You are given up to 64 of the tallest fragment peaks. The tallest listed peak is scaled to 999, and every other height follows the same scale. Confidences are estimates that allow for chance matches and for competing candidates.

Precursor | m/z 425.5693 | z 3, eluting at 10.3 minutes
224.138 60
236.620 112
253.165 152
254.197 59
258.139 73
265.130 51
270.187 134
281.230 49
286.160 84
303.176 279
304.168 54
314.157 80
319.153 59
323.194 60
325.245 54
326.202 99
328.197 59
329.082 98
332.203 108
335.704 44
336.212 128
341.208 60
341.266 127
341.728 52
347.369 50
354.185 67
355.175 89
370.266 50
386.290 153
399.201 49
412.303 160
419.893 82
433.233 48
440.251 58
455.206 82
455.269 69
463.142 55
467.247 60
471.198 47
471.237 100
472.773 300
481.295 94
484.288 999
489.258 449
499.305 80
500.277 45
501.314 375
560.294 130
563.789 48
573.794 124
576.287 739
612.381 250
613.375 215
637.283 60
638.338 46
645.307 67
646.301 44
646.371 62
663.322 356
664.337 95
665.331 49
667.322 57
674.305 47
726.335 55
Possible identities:
- LRVDKSSWQR (prob. 0.99)
PTMs: none
Calculated monoisotopic mass: 1273.6891 Da
Explained intensity: 47%
Bonds covered: 6 of 9
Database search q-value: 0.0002
Precursor neutral mass: 1273.686 Da
Residues the ladder does not order: L1-R2, V3-D4, Q9-R10
Peak identities: 236.620 = y3-NH3++; 253.165 = b2-NH3; 270.187 = b2; 303.176 = y2; 341.208 = b6-H2O++; 341.266 = a3; 419.893 = parent-NH3+++; 484.288 = b4; 489.258 = y3; 576.287 = y4; 612.381 = b5; 645.307 = y5-H2O; 646.301 = y5-NH3; 663.322 = y5

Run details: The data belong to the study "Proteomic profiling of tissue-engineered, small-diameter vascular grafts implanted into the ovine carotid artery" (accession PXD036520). Derived from Ovis aries. Enzyme: trypsin. Mass spectrometer used: timsTOF Pro.